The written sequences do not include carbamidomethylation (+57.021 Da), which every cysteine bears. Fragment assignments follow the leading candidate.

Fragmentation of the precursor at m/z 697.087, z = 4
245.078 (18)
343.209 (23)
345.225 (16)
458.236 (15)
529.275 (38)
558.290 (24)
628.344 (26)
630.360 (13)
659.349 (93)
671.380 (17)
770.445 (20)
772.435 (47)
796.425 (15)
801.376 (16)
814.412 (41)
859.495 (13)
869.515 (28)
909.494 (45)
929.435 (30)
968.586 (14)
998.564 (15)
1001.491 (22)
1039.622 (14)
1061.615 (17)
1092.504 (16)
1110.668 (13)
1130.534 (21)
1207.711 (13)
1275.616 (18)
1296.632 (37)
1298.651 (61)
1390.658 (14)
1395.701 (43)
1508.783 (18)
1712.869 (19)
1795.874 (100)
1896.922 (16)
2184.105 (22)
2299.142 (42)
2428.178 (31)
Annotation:
245.078 b2+
345.225 y3+
659.349 y7+
772.435 y8+
909.494 y9+
1092.504 b19++
1298.651 y12+
2184.105 y20+
2299.142 y21+
2428.178 y22+
Peptide call: EDLEDTTDRLDLAPYEHLGAADVAR
Conf.: probable, 90%
Elemental formula: C118H185N33O45
Explained intensity: 35%
Bonds covered: 10 of 24
Protein's organism: Streptomyces rimosus
Stretches of unproven order: E1-D2, T6-A13, P14-E16, A20-D22, V23-R25

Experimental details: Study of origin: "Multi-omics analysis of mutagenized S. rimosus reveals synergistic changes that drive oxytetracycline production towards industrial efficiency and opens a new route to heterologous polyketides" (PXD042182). The sample material stems from Streptomyces rimosus subsp. rimosus. Experimental condition: material: cells. Proteolysis was carried out with trypsin. For these measurements the instrument was Q Exactive HF. Processing: isotope clusters collapsed and converted to charge 1; other peaks left as measured.